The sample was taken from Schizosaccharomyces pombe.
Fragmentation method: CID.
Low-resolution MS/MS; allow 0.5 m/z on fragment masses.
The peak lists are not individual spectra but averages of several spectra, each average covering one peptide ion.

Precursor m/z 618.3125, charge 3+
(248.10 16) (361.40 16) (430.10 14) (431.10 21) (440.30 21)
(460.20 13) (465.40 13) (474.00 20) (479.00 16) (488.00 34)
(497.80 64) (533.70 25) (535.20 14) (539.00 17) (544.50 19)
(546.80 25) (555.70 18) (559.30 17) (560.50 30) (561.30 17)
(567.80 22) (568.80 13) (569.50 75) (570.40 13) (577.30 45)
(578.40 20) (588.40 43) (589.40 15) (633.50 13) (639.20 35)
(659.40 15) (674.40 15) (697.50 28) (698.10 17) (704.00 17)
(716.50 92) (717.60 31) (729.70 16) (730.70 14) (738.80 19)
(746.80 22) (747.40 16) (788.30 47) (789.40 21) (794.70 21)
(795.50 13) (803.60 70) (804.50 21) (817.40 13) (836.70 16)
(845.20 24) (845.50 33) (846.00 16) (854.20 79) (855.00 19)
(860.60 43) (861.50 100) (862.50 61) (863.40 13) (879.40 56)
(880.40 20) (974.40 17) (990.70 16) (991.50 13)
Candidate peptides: {"KDADFPNWYQQVLTK": "99%"}
Chemical formula: C86H125N21O25
Bond coverage: 10 of 14
Protein: Putative proline--tRNA ligase C19C7.06 (prs1, O60155)
Protein positions: 211-225
Stretches of unproven order: K1-F5
Matched peaks:
mz,ion
248.10,y2
361.40,y3
440.30,y7 2+
460.20,y4
488.00,b8 2+
559.30,b5-H2O
569.50,b9 2+
577.30,b5
578.40,b5 isotope
588.40,y5
589.40,y5 isotope
633.50,b10 2+
639.20,y10 2+
674.40,b6
697.50,b11 2+
716.50,y6
717.60,y6 isotope
746.80,b12 2+
788.30,b7
789.40,b7 isotope
803.60,b13 2+
854.20,b14 2+
879.40,y7
880.40,y7 isotope
974.40,b8